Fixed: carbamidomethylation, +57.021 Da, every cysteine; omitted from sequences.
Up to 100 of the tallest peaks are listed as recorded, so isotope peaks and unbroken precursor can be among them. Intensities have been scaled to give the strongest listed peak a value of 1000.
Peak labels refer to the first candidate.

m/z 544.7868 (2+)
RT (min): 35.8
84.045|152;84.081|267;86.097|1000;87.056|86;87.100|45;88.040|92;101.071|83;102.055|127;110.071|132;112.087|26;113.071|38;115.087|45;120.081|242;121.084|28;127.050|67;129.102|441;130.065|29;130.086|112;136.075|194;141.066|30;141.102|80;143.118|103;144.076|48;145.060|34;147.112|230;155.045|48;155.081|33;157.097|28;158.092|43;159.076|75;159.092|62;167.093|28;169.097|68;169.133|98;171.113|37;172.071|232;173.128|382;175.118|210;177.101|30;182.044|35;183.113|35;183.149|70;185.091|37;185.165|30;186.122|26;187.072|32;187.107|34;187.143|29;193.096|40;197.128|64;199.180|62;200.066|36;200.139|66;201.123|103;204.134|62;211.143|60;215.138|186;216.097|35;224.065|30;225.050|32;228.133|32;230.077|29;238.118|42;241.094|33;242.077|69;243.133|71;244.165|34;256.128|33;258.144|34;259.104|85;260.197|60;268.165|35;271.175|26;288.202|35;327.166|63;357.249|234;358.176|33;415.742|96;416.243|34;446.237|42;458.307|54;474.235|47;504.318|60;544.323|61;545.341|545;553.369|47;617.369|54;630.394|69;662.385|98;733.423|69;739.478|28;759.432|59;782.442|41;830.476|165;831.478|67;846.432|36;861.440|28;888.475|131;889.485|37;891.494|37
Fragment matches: 86.097 = L/I immonium; 129.102 = y1-H2O; 84.081 = K-NH3 immonium; 120.081 = F immonium; 357.249 = y3; 172.071 = b2; 147.112 = y1; 830.476 = y8; 130.086 = y1-NH3; 662.385 = y6; 415.742 = y8++; 87.056 = a1; 259.104 = b3; 733.423 = y7; 242.077 = b3-NH3; 831.478 = y8 isotope; 327.166 = PASA internal; 504.318 = y4; 260.197 = y2; 144.076 = a2; 155.045 = b2-NH3; 474.235 = PASAF internal; 87.100 = L/I immonium isotope; 238.118 = SPA-H2O internal; 416.243 = y8++ isotope; 256.128 = SPA internal; 241.094 = b3-H2O; 121.084 = F immonium isotope
Proposed sequence: NGSPASAFPLK (90%)
Mods: none; Precursor error: -6.6 ppm; Share of listed intensity explained: 45%; Bond coverage: 8 of 10; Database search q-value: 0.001

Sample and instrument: The specimen is from Phaeodactylum tricornutum. The sample: material: cells. Proteolysis: trypsin. Acquisition was done on Q Exactive Plus.